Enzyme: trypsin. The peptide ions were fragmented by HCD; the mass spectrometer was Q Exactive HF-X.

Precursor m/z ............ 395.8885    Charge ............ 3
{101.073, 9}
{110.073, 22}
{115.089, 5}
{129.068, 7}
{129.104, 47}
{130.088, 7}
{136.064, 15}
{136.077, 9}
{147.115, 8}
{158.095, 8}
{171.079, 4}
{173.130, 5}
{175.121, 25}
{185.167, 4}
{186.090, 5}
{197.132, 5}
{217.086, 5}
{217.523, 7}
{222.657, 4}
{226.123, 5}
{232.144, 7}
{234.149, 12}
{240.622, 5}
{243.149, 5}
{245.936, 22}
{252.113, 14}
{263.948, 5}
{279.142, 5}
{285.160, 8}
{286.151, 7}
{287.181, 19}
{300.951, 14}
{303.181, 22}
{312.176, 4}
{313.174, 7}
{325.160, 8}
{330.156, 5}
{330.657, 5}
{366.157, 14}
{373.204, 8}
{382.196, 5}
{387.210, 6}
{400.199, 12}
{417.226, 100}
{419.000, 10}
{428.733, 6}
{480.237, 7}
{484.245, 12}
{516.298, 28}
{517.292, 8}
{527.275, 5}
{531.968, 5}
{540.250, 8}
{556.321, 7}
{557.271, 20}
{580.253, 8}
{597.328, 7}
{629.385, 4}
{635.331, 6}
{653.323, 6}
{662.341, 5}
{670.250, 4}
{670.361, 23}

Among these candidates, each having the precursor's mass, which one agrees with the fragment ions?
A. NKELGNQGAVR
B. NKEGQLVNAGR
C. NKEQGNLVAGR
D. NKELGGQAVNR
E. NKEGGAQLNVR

Option: B; peptide: NKEGQLVNAGR.

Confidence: almost certain
Peak identities:
| m/z | ion |
|---|---|
| 101.07 | imm Q |
| 129.07 | internal-AG |
| 158.10 | y1-NH3 |
| 175.12 | y1 |
| 186.09 | internal-GQ |
| 226.12 | b2-NH3 |
| 232.14 | y2 |
| 243.15 | b2 |
| 279.14 | b5^2 |
| 285.16 | internal-VNA |
| 286.15 | y3-NH3 |
| 303.18 | y3 |
| 400.20 | y4-NH3 |
| 417.23 | y4 |
| 516.30 | y5 |
| 540.25 | b5-NH3 |
| 557.27 | b5 |
| 629.39 | y6 |
| 670.36 | b6 |